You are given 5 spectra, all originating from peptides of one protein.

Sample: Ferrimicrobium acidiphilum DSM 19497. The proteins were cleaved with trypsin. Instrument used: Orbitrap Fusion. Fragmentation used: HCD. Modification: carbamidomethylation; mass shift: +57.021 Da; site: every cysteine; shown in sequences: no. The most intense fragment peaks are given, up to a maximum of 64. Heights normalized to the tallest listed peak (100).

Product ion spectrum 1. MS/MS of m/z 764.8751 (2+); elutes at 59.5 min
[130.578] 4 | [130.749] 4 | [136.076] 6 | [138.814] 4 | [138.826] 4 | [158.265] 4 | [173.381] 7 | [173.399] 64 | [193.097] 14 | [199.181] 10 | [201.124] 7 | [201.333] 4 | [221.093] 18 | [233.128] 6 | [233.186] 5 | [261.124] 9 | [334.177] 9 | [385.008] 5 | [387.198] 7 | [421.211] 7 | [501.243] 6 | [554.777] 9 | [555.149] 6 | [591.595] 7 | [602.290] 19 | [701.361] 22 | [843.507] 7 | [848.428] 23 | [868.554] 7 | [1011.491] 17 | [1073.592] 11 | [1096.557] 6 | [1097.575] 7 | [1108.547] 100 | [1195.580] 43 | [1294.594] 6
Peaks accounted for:
y3+ 387.198
y4+ 501.243
y5+ 602.290
y6+ 701.361
y7+ 848.428
y8+ 1011.491
y9+ 1108.547
y9++ 554.777
y10+ 1195.580
b2+ 221.093
b3+ 334.177
b4+ 421.211
a2+ 193.097
int(LS) 201.124
int(PY-CO) 233.128
int(PY) 261.124
Imm-Y 136.076
Rank 1: GYLSPYFVTNPDR (prob. 99%)

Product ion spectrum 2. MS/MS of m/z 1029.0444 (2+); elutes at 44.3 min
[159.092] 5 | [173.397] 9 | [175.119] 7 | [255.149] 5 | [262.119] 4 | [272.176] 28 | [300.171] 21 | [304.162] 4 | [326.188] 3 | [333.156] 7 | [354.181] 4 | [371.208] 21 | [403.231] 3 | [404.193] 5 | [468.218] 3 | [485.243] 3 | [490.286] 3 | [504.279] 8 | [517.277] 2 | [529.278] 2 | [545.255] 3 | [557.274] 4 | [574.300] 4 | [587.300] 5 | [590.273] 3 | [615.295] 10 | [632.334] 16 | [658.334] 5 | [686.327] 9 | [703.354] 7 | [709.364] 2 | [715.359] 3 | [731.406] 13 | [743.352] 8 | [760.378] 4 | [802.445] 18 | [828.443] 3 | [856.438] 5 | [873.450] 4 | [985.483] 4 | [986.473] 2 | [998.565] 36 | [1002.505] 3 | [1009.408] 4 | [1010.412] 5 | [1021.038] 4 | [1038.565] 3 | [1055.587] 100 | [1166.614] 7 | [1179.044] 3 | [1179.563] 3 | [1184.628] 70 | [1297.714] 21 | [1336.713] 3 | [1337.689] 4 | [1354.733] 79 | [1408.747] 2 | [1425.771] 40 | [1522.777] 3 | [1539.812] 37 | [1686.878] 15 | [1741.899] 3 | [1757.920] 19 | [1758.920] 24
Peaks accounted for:
y1+ 175.119
y2+ 304.162
y3+ 403.231
y4+ 504.279
y5+ 632.334
y6+ 731.406
y7+ 802.445
y9+ 998.565
y10+ 1055.587
y11+ 1184.628
y12+ 1297.714
y13+ 1354.733
y15+ 1539.812
y16+ 1686.878
y17+ 1757.920
b2+ 300.171
b3+ 371.208
b6+ 703.354
b7+ 760.378
b9+ 1002.505
y10-NH3+ 1038.565
y11-H2O+ 1166.614
y13-H2O+ 1336.713
y15-NH3+ 1522.777
b5-NH3+ 615.295
b6-NH3+ 686.327
b7-NH3+ 743.352
b8-NH3+ 856.438
b9-NH3+ 985.483
a2+ 272.176
int(FN) 262.119
int(AFN) 333.156
int(AFNA) 404.193
Imm-W 159.092
y17+ 13C 1758.920
Rank 1: WIAFNAGLEGPVAVQTVER (prob. 99%)

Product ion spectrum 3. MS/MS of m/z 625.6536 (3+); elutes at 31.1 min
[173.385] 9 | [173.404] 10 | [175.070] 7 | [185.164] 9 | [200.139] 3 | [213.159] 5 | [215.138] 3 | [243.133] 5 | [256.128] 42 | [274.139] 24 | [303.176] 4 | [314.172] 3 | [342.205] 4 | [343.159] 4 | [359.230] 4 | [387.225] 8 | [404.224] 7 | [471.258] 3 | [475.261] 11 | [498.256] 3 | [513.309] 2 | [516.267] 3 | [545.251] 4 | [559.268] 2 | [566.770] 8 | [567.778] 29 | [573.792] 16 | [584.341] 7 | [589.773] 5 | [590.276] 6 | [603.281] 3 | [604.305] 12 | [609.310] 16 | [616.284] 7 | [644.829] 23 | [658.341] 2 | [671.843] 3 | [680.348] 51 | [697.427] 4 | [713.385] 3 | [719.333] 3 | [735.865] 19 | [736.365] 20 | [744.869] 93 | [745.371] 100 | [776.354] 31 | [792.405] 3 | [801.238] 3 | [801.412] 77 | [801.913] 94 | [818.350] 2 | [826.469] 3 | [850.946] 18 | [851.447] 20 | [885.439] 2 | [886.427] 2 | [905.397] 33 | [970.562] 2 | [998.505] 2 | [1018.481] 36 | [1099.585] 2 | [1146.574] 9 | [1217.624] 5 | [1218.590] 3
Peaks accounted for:
y3+ 303.176
y4+ 404.224
y5+ 475.261
y6+ 604.305
y7+ 719.333
y8+ 776.354
y9+ 905.397
y10+ 1018.481
y11+ 1146.574
y11++ 573.792
y12+ 1217.624
y12++ 609.310
y13++ 644.829
y14++ 680.348
y15++ 744.869
y16++ 801.412
y17++ 850.946
b2+ 175.070
b3+ 274.139
b4+ 387.225
b5+ 516.267
b7+ 658.341
b10+ 970.562
b15++ 736.365
y15-H2O++ 735.865
y16-H2O++ 792.405
b3-H2O+ 256.128
b5-H2O+ 498.256
a4+ 359.230
int(VI-CO) 185.164
int(AK) 200.139
int(VI) 213.159
int(IE-CO) 215.138
int(IE) 243.133
int(IEA) 314.172
int(VIE) 342.205
int(EAAA) 343.159
y15++ 13C 745.371
y16++ 13C 801.913
y17++ 13C 851.447
Rank 1: SSVIEAAAKLEGDEATGAR (prob. 99%)

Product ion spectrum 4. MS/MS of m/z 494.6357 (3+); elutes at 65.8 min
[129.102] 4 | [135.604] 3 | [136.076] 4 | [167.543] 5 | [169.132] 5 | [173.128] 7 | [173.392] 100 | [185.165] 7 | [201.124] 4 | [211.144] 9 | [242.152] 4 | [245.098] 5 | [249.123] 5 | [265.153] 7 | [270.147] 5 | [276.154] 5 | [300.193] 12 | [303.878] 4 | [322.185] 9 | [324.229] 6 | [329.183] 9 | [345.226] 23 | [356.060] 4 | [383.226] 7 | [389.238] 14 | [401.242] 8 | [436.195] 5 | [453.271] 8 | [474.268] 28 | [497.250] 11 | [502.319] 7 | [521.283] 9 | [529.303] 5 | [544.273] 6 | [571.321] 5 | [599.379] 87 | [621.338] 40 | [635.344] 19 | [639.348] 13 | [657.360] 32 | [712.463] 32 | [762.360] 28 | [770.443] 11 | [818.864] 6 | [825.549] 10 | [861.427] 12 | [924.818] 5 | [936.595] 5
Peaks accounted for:
y2+ 276.154
y3+ 389.238
y5+ 599.379
y5++ 300.193
y6+ 712.463
y7+ 825.549
b2+ 201.124
b4+ 401.242
b5+ 529.303
b6+ 657.360
b7+ 770.443
y1-H2O+ 129.102
b3-H2O+ 270.147
b4-H2O+ 383.226
b6-H2O+ 639.348
a2+ 173.128
int(LP) 211.144
int(IQ) 242.152
int(LLP) 324.229
int(SIQ) 329.183
int(PLLE) 453.271
Rank 1: ISSIQQLLPLLEK (prob. 99%)

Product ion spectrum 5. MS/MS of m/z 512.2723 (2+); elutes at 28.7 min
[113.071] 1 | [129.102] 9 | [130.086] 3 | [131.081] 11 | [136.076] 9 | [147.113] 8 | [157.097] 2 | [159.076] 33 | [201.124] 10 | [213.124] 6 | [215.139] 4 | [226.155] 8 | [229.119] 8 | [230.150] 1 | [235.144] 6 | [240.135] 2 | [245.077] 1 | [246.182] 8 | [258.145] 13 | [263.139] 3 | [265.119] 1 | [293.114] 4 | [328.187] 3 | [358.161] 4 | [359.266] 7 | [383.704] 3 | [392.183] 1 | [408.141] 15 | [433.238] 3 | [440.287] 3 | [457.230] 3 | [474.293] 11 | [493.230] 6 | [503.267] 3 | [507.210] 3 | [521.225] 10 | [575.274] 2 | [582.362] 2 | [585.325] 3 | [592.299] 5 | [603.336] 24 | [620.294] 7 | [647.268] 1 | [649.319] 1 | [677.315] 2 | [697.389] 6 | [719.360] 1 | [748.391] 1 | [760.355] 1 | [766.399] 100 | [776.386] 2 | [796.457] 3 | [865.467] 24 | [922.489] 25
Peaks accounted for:
y1+ 147.113
y2+ 246.182
y3+ 359.266
y4+ 474.293
y5+ 603.336
y6+ 766.399
y6++ 383.704
y7+ 865.467
y7++ 433.238
y8+ 922.489
b2+ 159.076
b3+ 258.145
y1-H2O+ 129.102
y1-NH3+ 130.086
y5-H2O+ 585.325
y6-H2O+ 748.391
b3-H2O+ 240.135
b6-H2O+ 647.268
b7-H2O+ 760.355
a2+ 131.081
a3+ 230.150
precursor-H2O++ 503.267
int(GV) 157.097
int(DL-CO) 201.124
int(DL) 229.119
int(VY-CO) 235.144
int(ED) 245.077
int(VY) 263.139
int(YE-CO) 265.119
int(YE) 293.114
int(DLV) 328.187
int(EDL) 358.161
int(VYE) 392.183
int(YED) 408.141
int(EDLV) 457.230
int(VYED) 507.210
int(YEDL) 521.225
Imm-Y 136.076
Rank 1: TGVYEDLVK (prob. 99%)

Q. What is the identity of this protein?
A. Chaperonin GroEL (groEL2, A0A0D8FX83).

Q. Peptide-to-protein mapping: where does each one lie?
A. GYLSPYFVTNPDR (196-208), ISSIQQLLPLLEK (225-237), SSVIEAAAKLEGDEATGAR (422-440), WIAFNAGLEGPVAVQTVER (452-470), TGVYEDLVK (481-489).

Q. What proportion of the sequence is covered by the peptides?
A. 73 of its 550 residues (13%).